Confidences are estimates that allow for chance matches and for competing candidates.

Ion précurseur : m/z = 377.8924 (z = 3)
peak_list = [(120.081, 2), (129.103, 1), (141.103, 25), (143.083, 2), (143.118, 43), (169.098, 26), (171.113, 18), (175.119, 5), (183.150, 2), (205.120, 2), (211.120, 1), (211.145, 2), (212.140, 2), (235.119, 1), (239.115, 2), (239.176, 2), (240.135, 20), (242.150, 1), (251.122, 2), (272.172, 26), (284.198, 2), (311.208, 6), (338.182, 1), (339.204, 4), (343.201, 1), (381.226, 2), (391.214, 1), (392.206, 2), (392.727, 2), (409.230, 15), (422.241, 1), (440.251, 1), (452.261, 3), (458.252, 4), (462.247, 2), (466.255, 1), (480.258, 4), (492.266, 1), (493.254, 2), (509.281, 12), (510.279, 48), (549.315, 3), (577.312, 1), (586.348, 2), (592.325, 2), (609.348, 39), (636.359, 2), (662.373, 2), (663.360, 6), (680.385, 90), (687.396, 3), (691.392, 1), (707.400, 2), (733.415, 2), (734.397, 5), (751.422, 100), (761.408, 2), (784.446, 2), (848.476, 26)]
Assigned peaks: 175.119 y1+ +R, 272.172 y2+ +P, 409.230 y3+ +H, 205.120 y3++, 510.279 y4+ +T, 609.348 y5+ +V, 680.385 y6+ +A, 751.422 y7+ +A, 848.476 y8+ +P, 171.113 b2+ +GL, 284.198 b3+ +L, 392.206 y3-NH3+, 492.266 y4-H2O+, 493.254 y4-NH3+, 592.325 y5-NH3+, 662.373 y6-H2O+, 663.360 y6-NH3+, 733.415 y7-H2O+, 734.397 y7-NH3+, 143.118 a2+, 141.103 internal PA-CO, 143.083 internal AA, 169.098 internal PA, 183.150 internal LP-CO, 211.120 internal TH-CO, 211.145 internal LP, 235.119 internal HP, 239.115 internal TH, 240.135 internal PAA, 242.150 internal AAV, 338.182 internal VTH, 339.204 internal PAAV, 343.201 internal AAVT, 440.251 internal PAAVT, 577.312 internal PAAVTH
Interpretation: GLLPAAVTHPR, 99%
PTMs: none
Precursor mass error: -0.6 ppm
Bond coverage: 9 of 10
Source protein: Coatomer subunit beta' (LOC113504086, A0A7E5WNS7)
Location: 866-876
Measured neutral mass: 1130.655 Da

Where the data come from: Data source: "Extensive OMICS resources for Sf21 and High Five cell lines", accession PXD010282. Organisms in this study: Spodoptera frugiperda and Trichoplusia ni. The sample: strain: High Five; material: cells; extract: tryptic peptides, high pH reversed-phase prefractionated; method: MaxQuant Andromeda peak list, HCD FTMS. Protease: trypsin. Fragment peaks have been charge-reduced to 1+ wherever their charge could be determined.